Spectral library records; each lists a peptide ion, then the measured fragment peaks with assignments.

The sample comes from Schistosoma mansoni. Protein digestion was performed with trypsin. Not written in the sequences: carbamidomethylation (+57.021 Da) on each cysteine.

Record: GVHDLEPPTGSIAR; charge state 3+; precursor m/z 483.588
1. 102.056	154 = Imm-E
2. 110.071	999 = Imm-H
3. 112.087	67 = Imm-R-NH3
4. 115.087	110
5. 116.071	77
6. 120.081	174
7. 126.055	89
8. 129.066	115
9. 129.103	370 = a2
10. 130.086	77
11. 136.076	409
12. 141.066	144 = TG-H2O internal
13. 143.082	126
14. 147.113	71
15. 158.093	81 = y1-NH3
16. 159.077	87 = TG internal
17. 171.077	143
18. 171.113	56
19. 175.119	444 = y1
20. 181.098	114
21. 187.072	76
22. 201.123	141 = SI internal
23. 204.135	122
24. 209.093	67 = EP-H2O internal
25. 216.098	72
26. 225.098	50 = HD-CO internal
27. 227.103	49 = EP internal
28. 246.157	73 = y2
29. 253.093	388 = HD internal
30. 258.091	57
31. 276.146	159 = b3-H2O
32. 294.156	159 = b3
33. 333.178	75
34. 348.168	90
35. 359.241	65 = y3
36. 361.151	67
37. 366.178	115 = HDL internal
38. 375.198	162
39. 409.183	451 = b4
40. 409.230	324
41. 446.271	230 = y4
42. 457.253	87
43. 494.273	239 = a5
44. 495.220	269 = HDLE internal
45. 499.301	98
46. 503.294	673 = y5
47. 506.237	50
48. 520.218	51
49. 522.269	360 = b5
50. 522.315	257
51. 559.347	131
52. 586.335	59 = y6-H2O
53. 604.342	808 = y6
54. 614.326	571
55. 623.318	106 = a6
56. 633.299	97 = b6-H2O
57. 639.359	172
58. 651.311	676 = b6
59. 683.383	806 = y7-H2O
60. 701.395	909 = y7
61. 736.411	125
62. 779.434	92
63. 780.431	209 = y8-H2O
64. 887.439	184
Conf.: 99%

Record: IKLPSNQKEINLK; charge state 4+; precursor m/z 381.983
1. 107.049	42
2. 110.072	129
3. 115.087	22
4. 116.071	23
5. 120.081	162
6. 129.102	999 = y1-H2O
7. 130.086	184 = y1-NH3
8. 132.081	108
9. 136.076	196
10. 147.113	203 = y1
11. 155.118	42
12. 157.133	31
13. 158.093	25
14. 173.129	188
15. 175.119	151
16. 185.165	130
17. 187.087	41
18. 187.145	44
19. 197.129	42
20. 197.165	62
21. 200.140	55
22. 201.123	69
23. 216.113	101
24. 219.116	24
25. 228.134	33
26. 242.186	126 = b2
27. 244.108	72
28. 244.166	37 = y4^2
29. 250.119	53
30. 252.171	23
31. 259.122	23
32. 260.197	88 = y2
33. 270.181	88 = b5^2
34. 301.187	30
35. 313.187	46
36. 317.175	115
37. 321.124	26
38. 321.156	22
39. 338.182	124
40. 355.270	58 = b3
41. 357.178	24
42. 357.213	46 = y3-NH3
43. 374.240	73 = y3
44. 388.218	100
45. 394.323	26
46. 394.361	41
47. 394.389	32
48. 416.263	52
49. 451.266	41
50. 485.250	126
51. 487.325	36 = y4
52. 516.292	32
53. 525.279	108
54. 546.308	53
55. 564.351	265
56. 598.357	24 = y5-H2O
57. 616.366	75 = y5
58. 661.334	26
59. 688.342	251
60. 744.464	78 = y6
61. 931.440	78
62. 1170.646	68 = y10
63. 1577.440	113
64. 3152.270	202
Conf.: 99%

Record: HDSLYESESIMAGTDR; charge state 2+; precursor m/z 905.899
1. 128.152	31
2. 129.102	36
3. 136.076	53 = Imm-Y
4. 136.088	28
5. 138.055	38
6. 143.082	40
7. 143.118	43
8. 145.098	21
9. 147.113	33
10. 158.093	22 = y1-NH3
11. 164.082	36
12. 170.618	20
13. 171.077	198
14. 175.119	293 = y1
15. 181.109	138
16. 200.055	20
17. 200.064	123
18. 225.098	24 = a2
19. 235.083	58 = b2-H2O
20. 236.067	23
21. 242.114	117
22. 253.093	928 = b2
23. 273.119	22 = y2-NH3
24. 292.104	127
25. 304.104	38
26. 322.115	91 = b3-H2O
27. 340.125	338 = b3
28. 367.122	21
29. 407.204	79
30. 425.216	89 = a4
31. 435.199	134 = b4-H2O
32. 448.217	109 = y4
33. 453.209	164 = b4
34. 472.787	26
35. 499.300	28
36. 519.253	110 = y5
37. 571.977	30
38. 588.279	121 = a5
39. 616.274	175 = b5
40. 650.294	138 = y6
41. 727.308	33 = b6-H2O
42. 745.312	131 = b6
43. 750.741	30
44. 775.403	156
45. 792.426	55
46. 850.407	289 = y8
47. 897.399	35
48. 979.448	89 = y9
49. 1031.968	47
50. 1066.485	591 = y10
51. 1071.516	107
52. 1131.590	46
53. 1143.494	53 = b10-H2O
54. 1177.511	45 = y11-H2O
55. 1195.525	628 = y11
56. 1306.580	42
57. 1358.592	919 = y12
58. 1471.681	244 = y13
59. 1472.219	49
60. 1540.688	148 = y14-H2O
61. 1558.710	999 = y14
62. 1613.496	54
63. 1613.826	73
64. 1673.726	648 = y15
Conf.: 99%